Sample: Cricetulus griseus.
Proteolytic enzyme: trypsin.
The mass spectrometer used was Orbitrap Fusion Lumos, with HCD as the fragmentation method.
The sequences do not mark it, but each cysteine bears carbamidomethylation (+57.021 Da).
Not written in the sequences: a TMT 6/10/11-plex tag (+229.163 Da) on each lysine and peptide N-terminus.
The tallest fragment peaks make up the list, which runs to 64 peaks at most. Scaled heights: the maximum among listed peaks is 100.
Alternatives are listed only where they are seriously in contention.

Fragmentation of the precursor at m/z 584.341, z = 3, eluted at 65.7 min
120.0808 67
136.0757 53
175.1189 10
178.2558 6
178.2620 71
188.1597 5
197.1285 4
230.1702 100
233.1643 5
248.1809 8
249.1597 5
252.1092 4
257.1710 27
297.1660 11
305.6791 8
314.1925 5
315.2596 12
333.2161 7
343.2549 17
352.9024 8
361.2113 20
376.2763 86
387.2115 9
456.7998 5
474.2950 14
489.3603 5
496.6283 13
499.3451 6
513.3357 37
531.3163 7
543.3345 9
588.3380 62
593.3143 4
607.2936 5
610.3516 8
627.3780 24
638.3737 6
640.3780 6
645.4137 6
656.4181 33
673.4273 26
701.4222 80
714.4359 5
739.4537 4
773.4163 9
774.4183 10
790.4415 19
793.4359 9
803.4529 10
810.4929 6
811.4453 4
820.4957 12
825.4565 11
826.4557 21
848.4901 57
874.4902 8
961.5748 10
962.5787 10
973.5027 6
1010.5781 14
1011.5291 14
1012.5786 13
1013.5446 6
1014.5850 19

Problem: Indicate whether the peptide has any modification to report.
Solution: No, none to report.

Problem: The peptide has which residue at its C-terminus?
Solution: K = lysine.

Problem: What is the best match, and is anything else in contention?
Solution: MIGGLFIYNHK 0.99

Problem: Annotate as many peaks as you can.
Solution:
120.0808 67 imm. F
136.0757 53 imm. Y
175.1189 10 ?
178.2558 6 ?
178.2620 71 ?
188.1597 5 ?
197.1285 4 ?
230.1702 100 cleaved tag
233.1643 5 ?
248.1809 8 ?
249.1597 5 ?
252.1092 4 int(NH)
257.1710 27 y2^2
297.1660 11 ?
305.6791 8 y3-17^2
314.1925 5 y3^2
315.2596 12 ?
333.2161 7 a1
343.2549 17 ?
352.9024 8 ?
361.2113 20 b1
376.2763 86 y1
387.2115 9 y4-17^2
456.7998 5 ?
474.2950 14 b2
489.3603 5 ?
496.6283 13 ?
499.3451 6 ?
513.3357 37 y2
531.3163 7 b3
543.3345 9 ?
588.3380 62 b4
593.3143 4 ?
607.2936 5 ?
610.3516 8 y3-17
627.3780 24 y3
638.3737 6 ?
640.3780 6 ?
645.4137 6 ?
656.4181 33 ?
673.4273 26 a5
701.4222 80 b5
714.4359 5 ?
739.4537 4 ?
773.4163 9 y4-17
774.4183 10 ?
790.4415 19 y4
793.4359 9 ?
803.4529 10 ?
810.4929 6 ?
811.4453 4 ?
820.4957 12 a6
825.4565 11 ?
826.4557 21 ?
848.4901 57 b6
874.4902 8 ?
961.5748 10 b7
962.5787 10 b7 iso1
973.5027 6 ?
1010.5781 14 ?
1011.5291 14 ?
1012.5786 13 ?
1013.5446 6 ?
1014.5850 19 ?

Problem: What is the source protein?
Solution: AP-2 complex subunit mu (Ap2m1, A0A8C2LUE8), residues 1 to 11 (shared; other genes: 1).

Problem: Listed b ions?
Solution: b1, b2, b3, b4, b5, b6 and b7.

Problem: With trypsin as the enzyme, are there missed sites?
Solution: Zero missed sites.

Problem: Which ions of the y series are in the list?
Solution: y1, y2, y3 and y4.